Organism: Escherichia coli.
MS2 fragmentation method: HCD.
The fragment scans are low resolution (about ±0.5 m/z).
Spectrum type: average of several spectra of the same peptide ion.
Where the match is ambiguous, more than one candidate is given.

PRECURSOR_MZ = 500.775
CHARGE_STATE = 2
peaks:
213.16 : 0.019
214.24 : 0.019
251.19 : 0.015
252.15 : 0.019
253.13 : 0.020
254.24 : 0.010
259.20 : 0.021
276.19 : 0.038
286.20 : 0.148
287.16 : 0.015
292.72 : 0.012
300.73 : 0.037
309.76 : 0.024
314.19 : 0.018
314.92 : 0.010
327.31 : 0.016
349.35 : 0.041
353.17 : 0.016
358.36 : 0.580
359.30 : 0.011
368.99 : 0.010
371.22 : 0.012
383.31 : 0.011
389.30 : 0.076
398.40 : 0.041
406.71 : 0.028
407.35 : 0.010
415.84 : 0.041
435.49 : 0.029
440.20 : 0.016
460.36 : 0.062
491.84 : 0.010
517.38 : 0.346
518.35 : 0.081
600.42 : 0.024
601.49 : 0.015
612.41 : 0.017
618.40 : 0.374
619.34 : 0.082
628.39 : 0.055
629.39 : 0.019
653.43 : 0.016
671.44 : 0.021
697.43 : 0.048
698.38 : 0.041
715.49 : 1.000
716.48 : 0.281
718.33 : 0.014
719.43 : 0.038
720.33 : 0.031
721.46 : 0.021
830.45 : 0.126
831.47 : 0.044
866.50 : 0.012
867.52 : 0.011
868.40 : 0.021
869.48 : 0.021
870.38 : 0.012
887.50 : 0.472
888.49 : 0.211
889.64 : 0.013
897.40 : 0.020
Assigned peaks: y2 276.19 | y3 389.30 | y4 460.36 | y5 517.38 | y6 618.40 | y6²⁺ 309.76 | y7 715.49 | y7²⁺ 358.36 | y8 830.45 | y8²⁺ 415.84 | y9 887.50 | b3 286.20 | y6-H2O 600.42 | y9-H2O 869.48 | y5 13C 518.35 | y6 13C 619.34 | y7 13C 716.48 | y8 13C 831.47 | y9-H2O 13C 870.38 | y9 13C 888.49
Rank 1: IGDPTGALTR
P(correct): 99%
Lower-ranked matches: none in contention
Mods: none | Formula: C42H73N13O15 | Theoretical neutral mass: 999.5349 Da | Bonds covered: 8 of 9 | From protein: Alkyl hydroperoxide reductase C (ahpC, P0AE08)